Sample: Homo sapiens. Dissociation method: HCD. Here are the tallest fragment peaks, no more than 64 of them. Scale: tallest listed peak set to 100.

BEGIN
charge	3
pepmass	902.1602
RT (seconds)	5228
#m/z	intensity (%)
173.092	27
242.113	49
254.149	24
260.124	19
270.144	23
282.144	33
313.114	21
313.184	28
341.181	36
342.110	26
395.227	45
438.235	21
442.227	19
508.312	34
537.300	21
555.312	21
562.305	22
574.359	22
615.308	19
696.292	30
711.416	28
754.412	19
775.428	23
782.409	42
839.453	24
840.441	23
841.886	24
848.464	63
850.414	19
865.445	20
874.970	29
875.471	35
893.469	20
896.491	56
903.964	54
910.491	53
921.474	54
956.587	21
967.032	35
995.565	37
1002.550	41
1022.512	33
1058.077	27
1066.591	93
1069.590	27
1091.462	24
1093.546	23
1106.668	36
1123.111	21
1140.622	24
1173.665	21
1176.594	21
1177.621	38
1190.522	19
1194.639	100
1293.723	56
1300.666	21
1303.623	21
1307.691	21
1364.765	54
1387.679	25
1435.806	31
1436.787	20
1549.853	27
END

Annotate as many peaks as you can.
574.359 y5, 711.416 y6, 896.491 y8, 995.565 y9, 1066.591 y10, 1194.639 y11, 1293.723 y12, 1364.765 y13, 1435.806 y14, 1549.853 y15, 775.428 y15++, 839.453 y16++, 874.970 y17++, 910.491 y18++, 967.032 y19++, 1002.550 y20++, 1123.111 y22++, 1173.665 y23++, 173.092 b2, 260.124 b3, 1177.621 y11-NH3, 1058.077 y21-NH3++, 242.113 b3-H2O, 341.181 b4-H2O, 442.227 b5-H2O, 555.312 b6-H2O, 754.412 b8-H2O, 313.184 internal-LQA, 875.471 y17++ iso1

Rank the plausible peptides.
TASVTLQAIAAQNAAVQAVNAHSNILK, high, 99%